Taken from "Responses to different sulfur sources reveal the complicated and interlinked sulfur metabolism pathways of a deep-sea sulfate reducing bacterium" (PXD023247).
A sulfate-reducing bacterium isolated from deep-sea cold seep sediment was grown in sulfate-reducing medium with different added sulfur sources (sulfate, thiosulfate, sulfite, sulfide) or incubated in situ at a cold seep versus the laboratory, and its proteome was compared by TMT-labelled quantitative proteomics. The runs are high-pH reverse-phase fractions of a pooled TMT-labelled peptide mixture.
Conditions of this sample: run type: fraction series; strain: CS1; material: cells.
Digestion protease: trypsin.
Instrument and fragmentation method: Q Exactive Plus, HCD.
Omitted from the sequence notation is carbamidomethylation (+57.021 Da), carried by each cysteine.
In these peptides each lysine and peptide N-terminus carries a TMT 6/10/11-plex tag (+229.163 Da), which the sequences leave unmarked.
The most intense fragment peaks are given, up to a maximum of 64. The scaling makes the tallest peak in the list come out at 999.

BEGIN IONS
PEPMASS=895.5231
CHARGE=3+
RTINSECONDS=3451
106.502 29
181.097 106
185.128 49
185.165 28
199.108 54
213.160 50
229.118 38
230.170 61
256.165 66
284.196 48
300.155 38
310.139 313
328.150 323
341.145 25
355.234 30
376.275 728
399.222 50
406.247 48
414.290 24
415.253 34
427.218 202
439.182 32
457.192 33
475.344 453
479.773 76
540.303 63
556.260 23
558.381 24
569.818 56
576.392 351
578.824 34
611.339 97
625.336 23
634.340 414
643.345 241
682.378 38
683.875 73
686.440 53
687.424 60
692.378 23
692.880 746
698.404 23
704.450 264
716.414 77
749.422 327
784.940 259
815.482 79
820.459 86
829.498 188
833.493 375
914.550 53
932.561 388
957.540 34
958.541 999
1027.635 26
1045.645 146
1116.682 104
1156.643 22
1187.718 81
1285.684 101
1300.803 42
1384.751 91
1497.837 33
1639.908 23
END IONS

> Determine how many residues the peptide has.
A total of 21 residues.

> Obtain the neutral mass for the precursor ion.
With 1.00728 as the proton mass, (m/z − 1.00728) × 3 = 2683.547 Da.

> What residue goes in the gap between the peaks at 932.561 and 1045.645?
The difference is 113.084, which corresponds to leucine or isoleucine (L/I), residue mass 113.084.

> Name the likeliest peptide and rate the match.
  AINSTLEPTEVIAAIVEQTVK	very strong, 99%

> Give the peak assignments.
[(181.10, "internal PT-H2O"), (185.13, "internal IA"), (185.17, "internal VI-CO"), (199.11, "internal PT"), (213.16, "internal VI"), (229.12, "internal EV"), (230.17, "whole tag"), (256.17, "internal IAA"), (284.20, "internal VIA"), (310.14, "internal EPT-H2O"), (328.15, "internal EPT"), (355.23, "internal VIAA"), (376.28, "y1"), (414.29, "b2"), (427.22, "internal PTEV"), (457.19, "internal EPTE"), (475.34, "y2"), (540.30, "internal PTEVI"), (558.38, "y3-H2O"), (576.39, "y3"), (611.34, "internal PTEVIA"), (686.44, "y4-H2O"), (687.42, "y4-NH3"), (698.40, "b5-H2O"), (704.45, "y4"), (716.41, "b5"), (815.48, "y13^2+"), (829.50, "b6"), (833.49, "y5"), (914.55, "y6-H2O"), (932.56, "y6"), (958.54, "b7"), (1027.64, "y7-H2O"), (1045.65, "y7"), (1116.68, "y8"), (1156.64, "b9"), (1187.72, "y9"), (1285.68, "b10"), (1300.80, "y10"), (1384.75, "b11"), (1497.84, "b12"), (1639.91, "b14")]

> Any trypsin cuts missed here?
Zero missed sites.